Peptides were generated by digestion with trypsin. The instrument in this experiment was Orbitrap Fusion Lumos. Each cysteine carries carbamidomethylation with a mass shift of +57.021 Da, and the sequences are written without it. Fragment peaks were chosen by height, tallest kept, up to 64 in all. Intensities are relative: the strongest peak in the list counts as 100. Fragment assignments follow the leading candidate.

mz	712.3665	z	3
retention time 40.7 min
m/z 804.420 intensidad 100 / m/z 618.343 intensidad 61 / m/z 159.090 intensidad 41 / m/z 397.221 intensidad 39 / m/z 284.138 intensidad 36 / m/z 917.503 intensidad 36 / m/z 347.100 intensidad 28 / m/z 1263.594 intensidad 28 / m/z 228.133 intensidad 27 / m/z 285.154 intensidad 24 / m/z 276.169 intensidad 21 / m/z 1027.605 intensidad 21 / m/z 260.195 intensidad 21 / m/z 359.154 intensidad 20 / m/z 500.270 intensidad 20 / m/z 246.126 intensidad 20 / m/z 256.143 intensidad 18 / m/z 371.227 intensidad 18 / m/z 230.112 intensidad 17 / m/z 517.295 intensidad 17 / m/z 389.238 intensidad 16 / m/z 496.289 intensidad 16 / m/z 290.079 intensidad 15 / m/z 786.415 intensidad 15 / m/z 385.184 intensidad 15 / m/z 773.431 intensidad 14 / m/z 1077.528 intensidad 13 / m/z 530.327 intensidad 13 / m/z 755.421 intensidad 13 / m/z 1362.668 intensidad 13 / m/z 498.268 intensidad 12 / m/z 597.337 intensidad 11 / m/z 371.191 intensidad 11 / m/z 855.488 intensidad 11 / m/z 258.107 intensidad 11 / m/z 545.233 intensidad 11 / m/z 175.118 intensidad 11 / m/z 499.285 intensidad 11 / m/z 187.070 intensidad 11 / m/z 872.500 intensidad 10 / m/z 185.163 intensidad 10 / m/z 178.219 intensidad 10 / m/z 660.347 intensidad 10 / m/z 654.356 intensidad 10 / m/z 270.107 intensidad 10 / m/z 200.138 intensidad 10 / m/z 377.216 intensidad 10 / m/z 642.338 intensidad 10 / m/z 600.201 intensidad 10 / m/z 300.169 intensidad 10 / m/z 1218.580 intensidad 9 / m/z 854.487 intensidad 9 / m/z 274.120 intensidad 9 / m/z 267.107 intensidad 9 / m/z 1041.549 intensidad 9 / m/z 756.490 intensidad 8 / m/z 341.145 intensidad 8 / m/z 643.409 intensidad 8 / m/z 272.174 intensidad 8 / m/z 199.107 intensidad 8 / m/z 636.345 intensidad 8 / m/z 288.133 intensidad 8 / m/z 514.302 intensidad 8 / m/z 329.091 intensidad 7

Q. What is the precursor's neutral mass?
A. 2134.078 Da, where the mass equals 3 times (m/z − 1.00728).

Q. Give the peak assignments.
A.
260.195 → y2
389.238 → y3
517.295 → y4
618.343 → y5
804.420 → y6
917.503 → y7
1077.528 → y8
1263.594 → y10
1362.668 → y11
276.169 → b2
377.216 → b3
660.347 → b5
773.431 → b6
872.500 → b7
1218.580 → b10
371.227 → y3-H2O
499.285 → y4-H2O
500.270 → y4-NH3
786.415 → y6-H2O
642.338 → b5-H2O
755.421 → b6-H2O
854.487 → b7-H2O
187.070 → int(GE)
199.107 → int(TP)
230.112 → int(TQ)
246.126 → int(CI-CO)
256.143 → int(PW-CO)
258.107 → int(QE)
272.174 → int(WL-CO)
274.120 → int(CI)
284.138 → int(PW)
288.133 → int(WT)
290.079 → int(EC)
300.169 → int(WL)
329.091 → int(GEC-H2O)
341.145 → int(TQE-H2O)
347.100 → int(GEC)
359.154 → int(TQE)
371.191 → int(QEL)
385.184 → int(TPW)
397.221 → int(PWL)
496.289 → int(PWLV)
498.268 → int(TPWL)
545.233 → int(WTQE)
159.090 → immonium W

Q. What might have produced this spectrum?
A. FKTPWLVGECIWTQELK 99%

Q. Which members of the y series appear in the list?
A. y2, y3, y4, y5, y6, y7, y8, y10 and y11.

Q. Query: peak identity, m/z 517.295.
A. For m/z 517.295, the assignment is y4: the last 4 residues (QELK), charge 1+.

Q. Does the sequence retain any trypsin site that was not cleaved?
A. Yes, 1; the enzyme did not cut after K2.